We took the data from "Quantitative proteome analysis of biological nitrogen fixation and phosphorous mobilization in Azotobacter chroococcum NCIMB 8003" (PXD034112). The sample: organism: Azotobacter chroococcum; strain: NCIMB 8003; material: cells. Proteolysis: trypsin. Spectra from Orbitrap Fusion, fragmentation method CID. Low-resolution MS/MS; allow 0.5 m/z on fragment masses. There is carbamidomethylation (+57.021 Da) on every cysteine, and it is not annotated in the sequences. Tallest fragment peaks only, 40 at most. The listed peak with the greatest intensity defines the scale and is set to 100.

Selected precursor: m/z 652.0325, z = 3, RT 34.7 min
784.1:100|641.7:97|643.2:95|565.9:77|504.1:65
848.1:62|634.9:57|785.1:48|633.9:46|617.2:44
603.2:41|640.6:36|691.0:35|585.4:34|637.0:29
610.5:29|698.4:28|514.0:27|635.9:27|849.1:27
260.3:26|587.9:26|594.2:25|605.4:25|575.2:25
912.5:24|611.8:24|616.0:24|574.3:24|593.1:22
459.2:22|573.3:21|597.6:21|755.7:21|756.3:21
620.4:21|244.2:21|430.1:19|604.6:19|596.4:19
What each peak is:
574.3: y5+
605.4: y11++
784.1: y15++
848.1: y16++
260.3: b2+
459.2: b4+
617.2: b6+
430.1: b8++
691.0: b13++
596.4: y11-H2O++
565.9: b11++ or y16+++
Candidate peptides:
  MQKATGQLGQSHLLSQVK (prob. 0.99)
Mods: none; Elemental formula: C83H144N26O26S; Explained intensity: 31%; Bond coverage: 7 of 17; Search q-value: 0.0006; Stretches of unproven order: M1-Q2, T5-G6, G9-L13, L14-K18